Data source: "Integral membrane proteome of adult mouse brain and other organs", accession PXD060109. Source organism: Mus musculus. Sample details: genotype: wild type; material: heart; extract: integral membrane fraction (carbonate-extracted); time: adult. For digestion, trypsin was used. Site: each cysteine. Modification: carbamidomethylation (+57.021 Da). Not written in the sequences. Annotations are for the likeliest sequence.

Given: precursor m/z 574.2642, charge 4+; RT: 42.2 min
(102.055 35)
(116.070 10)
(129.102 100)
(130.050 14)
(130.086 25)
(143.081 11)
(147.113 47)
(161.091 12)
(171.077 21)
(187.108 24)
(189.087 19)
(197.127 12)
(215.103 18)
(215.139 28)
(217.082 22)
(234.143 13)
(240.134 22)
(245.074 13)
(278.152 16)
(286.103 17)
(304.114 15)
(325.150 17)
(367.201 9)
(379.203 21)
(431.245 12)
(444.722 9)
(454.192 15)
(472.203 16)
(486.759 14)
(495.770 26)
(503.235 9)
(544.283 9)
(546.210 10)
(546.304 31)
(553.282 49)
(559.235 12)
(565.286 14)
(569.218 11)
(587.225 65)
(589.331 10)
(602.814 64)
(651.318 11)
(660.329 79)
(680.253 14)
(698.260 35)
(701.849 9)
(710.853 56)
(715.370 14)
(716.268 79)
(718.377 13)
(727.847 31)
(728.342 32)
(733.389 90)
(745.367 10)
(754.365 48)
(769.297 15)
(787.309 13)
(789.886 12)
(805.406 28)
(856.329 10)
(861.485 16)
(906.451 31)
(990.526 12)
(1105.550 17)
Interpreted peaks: y1 +K 147.113 | y2 +M 278.152 | y3 +T 379.203 | y6 +PKE 733.389 | y6++ 367.201 | y7 +K 861.485 | y7++ 431.245 | y8 +E 990.526 | y8++ 495.770 | y9 +D 1105.550 | y9++ 553.282 | y10++ +V 602.814 | y11++ +D 660.329 | y12++ +T 710.853 | y13++ +S 754.365 | y14++ +A 789.886 | b4 472.203 | b5 +D 587.225 | b6 +E 716.268 | b7 +A 787.309 | y1-H2O 129.102 | y1-NH3 130.086 | y8-H2O++ 486.759 | y11-H2O++ 651.318 | y12-H2O++ 701.849 | y13-H2O++ 745.367 | b3-H2O 325.150 | b4-H2O 454.192 | b5-H2O 569.218 | b6-H2O 698.260 | b7-H2O 769.297 | b8-H2O 856.329 | a1 130.050 | a5 559.235 | internal ST-CO 161.091 | internal ST-H2O 171.077 | internal DV-CO 187.108 | internal ST 189.087 | internal DV 215.103 | internal TD 217.082 | internal ED 245.074 | internal STD-H2O 286.103 | internal STD 304.114 | imm. E 102.055
Candidate peptides:
1) [Formyl]-EGKEDEASTDVDEKPKETMK 0.85
Monoisotopic mass: 2293.0268 Da | Precursor error: +0.4 ppm | Cleavages seen: 14 of 19 | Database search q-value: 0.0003 | Measured neutral mass: 2293.028 Da | Order taken from the database: E1-E4, P15-E17